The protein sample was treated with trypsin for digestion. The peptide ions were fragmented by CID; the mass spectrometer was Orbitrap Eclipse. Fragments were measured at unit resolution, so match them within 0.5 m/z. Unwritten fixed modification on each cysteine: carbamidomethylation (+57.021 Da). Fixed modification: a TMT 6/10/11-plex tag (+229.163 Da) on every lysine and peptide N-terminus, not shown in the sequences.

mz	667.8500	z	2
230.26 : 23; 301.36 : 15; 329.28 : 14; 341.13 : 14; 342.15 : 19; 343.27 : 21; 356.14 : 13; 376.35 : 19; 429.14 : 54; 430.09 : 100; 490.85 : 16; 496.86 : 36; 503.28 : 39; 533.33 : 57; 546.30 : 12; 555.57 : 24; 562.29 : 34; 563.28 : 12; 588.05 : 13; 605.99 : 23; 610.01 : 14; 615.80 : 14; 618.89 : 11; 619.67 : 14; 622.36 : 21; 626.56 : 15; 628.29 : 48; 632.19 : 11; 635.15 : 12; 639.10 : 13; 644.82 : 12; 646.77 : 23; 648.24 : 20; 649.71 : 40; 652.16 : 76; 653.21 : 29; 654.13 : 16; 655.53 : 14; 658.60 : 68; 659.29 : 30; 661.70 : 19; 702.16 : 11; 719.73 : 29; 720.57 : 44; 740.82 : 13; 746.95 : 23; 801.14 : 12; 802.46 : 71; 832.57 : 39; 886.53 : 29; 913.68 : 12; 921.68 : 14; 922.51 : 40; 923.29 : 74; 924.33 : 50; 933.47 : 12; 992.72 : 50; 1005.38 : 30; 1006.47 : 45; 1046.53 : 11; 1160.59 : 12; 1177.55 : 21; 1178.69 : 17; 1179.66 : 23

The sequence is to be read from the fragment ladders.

Precursor (2+) at m/z 667.8500: neutral mass 1333.685 Da.

With water plus a proton (19.018) as the starting point, the y ladder from the C-terminus reads:
y 533.33: +514.31 = a gap, not read here
y 648.24: +114.91 = D
y 832.57: +184.33 = maybe A + L/I, or P + S; order not shown
From the last y ion to the whole peptide (MH+): 502.12 = maybe C(+57.02) + L/I, or S + W, after taking off the terminal +229.16; order not shown

b ions read from the N-terminal end; the starting point is a proton (1.007):
b1 301.36: +300.35 = A with the terminal +229.16
b3 503.28: +201.92 = maybe A + M, or D + S, or T + T; order not shown
b 802.46: +299.18 = maybe L/I + W; order not shown
b 933.47: +131.01 = M
b 1046.53: +113.06 = L/I
b 1160.59: +114.06 = N
What is left from the last b ion to MH+ less water: 156.09 = R

So far the sequence reads A{201.92}{184.33}DMLNR, with masses in place of the unread parts. I and L are not distinguished.

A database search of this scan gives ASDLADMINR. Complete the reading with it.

201.92: SD, 202.059 by calculation
184.33: LA, 184.121 by calculation
Peptide mass: 1333.686 Da (calculated).

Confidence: 0.99
Annotated peaks: 802.46 is b6; 658.60 is p-H2O++; 533.33 is y4; 503.28 is b3; 832.57 is y7; 648.24 is y5; 301.36 is b1; 933.47 is b7; 1160.59 is b9; 1046.53 is b8